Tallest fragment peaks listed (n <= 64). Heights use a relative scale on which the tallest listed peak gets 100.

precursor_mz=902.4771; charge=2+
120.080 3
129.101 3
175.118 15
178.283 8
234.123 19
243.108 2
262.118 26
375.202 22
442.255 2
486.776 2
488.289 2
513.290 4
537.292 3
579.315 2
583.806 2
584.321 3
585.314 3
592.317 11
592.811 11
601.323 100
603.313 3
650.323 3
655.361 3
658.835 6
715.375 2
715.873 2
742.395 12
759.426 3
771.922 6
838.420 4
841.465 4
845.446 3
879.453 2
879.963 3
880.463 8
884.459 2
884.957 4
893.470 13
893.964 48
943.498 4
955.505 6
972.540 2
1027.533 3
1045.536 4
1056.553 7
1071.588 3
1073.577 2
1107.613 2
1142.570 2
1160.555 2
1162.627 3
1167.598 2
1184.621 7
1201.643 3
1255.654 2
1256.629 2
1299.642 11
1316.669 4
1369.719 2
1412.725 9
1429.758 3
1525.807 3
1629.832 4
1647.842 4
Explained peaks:
ion	m/z
y1 +R	175.12
y7	759.43
y9 +NV	972.54
y9++	486.78
y10 +T	1073.58
y10++	537.29
y11 +Q	1201.64
y11++	601.32
y12 +D	1316.67
y12++	658.84
y13 +L	1429.76
y13++	715.38
y14++ +I	771.92
y15++ +F	845.45
b2 +NF	262.12
b3 +I	375.20
b4 +L	488.29
b5 +D	603.31
b9	1045.54
b15	1629.83
y3-NH3	442.26
y4-NH3	513.29
y5-NH3	584.32
y6-NH3	655.36
y7-NH3	742.40
y8-NH3	841.47
y9-NH3	955.51
y10-NH3	1056.55
y11-NH3	1184.62
y11-H2O++	592.32
y11-NH3++	592.81
y12-NH3	1299.64
y12-NH3++	650.32
y13-NH3	1412.73
y14-NH3	1525.81
b5-H2O	585.31
b9-H2O	1027.53
b12-H2O	1256.63
a2	234.12
precursor-H2O++	893.47
precursor-NH3++	893.96
imm. F	120.08
y13++ isotope	715.87
Assignment: NFILDQTNVSAAAQRR - almost certain
Elemental formula: C76H126N26O25; Mass error: +0.5 ppm; Intensity explained: 86%; Bonds covered: 9 of 15; Taxon: Mus musculus; Stretches of unproven order: N8-V9, S10-R15

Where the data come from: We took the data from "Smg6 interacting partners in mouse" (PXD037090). Organism of origin: Mus musculus. Recorded for this sample: material: chromatoid body from testis; genotype: Smg6 germ-cell conditional knockout (Ngn3-Cre); extract: DDX4 immunoprecipitation (chromatoid body isolation). Digestion was done with trypsin. Recorded with HCD fragmentation (instrument: LTQ Orbitrap Elite).